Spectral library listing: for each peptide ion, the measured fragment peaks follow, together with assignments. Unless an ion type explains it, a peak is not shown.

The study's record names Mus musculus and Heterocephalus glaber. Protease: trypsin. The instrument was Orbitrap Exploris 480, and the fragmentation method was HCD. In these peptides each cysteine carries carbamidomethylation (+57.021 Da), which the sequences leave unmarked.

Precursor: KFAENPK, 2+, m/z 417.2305
120.081=6 <F immonium>
129.102=65 <y1-H2O>
130.087=4 <y1-NH3>
147.113=9 <y1>
191.119=2 <internal-FA-CO>
201.087=1 <internal-AE>
219.113=5 <internal-FA>
226.156=10 <y2-H2O>
244.094=3 <internal-EN>
244.166=44 <y2>
258.161=3 <b2-H2O>
259.144=5 <b2-NH3>
276.171=3 <b2>
315.132=4 <internal-AEN>
340.200=2 <y3-H2O>
341.182=7 <y3-NH3>
348.157=4 <internal-FAE>
358.209=15 <y3>
408.225=1 <precursor-H2O 2+>
408.716=23 <precursor-NH3 2+>
462.199=9 <internal-FAEN>
469.242=2 <y4-H2O>
470.228=4 <y4-NH3>
476.246=2 <b4>
487.251=9 <y4>
541.262=2 <y5-NH3>
558.289=60 <y5>
573.266=11 <b5-NH3>
590.292=5 <b5>
670.325=2 <b6-NH3>
687.344=3 <b6>
688.330=4 <y6-NH3>
705.358=100 <y6>
P(correct): 0.99